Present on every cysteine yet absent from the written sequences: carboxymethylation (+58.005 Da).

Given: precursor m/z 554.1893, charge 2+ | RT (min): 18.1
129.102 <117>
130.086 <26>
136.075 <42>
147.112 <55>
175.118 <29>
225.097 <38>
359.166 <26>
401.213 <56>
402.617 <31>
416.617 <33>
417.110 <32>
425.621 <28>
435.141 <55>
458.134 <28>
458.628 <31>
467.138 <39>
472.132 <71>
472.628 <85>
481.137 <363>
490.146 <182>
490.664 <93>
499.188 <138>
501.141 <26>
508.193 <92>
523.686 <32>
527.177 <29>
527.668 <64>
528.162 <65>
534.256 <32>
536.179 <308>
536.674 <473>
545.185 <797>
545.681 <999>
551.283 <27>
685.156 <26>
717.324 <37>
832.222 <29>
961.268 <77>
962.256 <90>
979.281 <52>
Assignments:
147.11 y1 +K
551.28 y4 +QFE
685.16 b5
832.22 b6 +F
961.27 b7 +E
129.10 y1-H2O
130.09 y1-NH3
534.26 y4-NH3
225.10 b2-H2O
545.19 parent-H2O^2
545.68 parent-NH3^2
Assignment: QNCDQFEK plus a calcium ion in place of two protons (+37.947 Da), site not determined
P(correct): 55%
Measured neutral mass: 1106.364 Da

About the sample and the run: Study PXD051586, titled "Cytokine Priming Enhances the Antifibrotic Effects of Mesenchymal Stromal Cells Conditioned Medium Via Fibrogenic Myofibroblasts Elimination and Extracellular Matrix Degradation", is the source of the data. The origin of the sample is Homo sapiens. Digest: trypsin. Recorded on Orbitrap Fusion.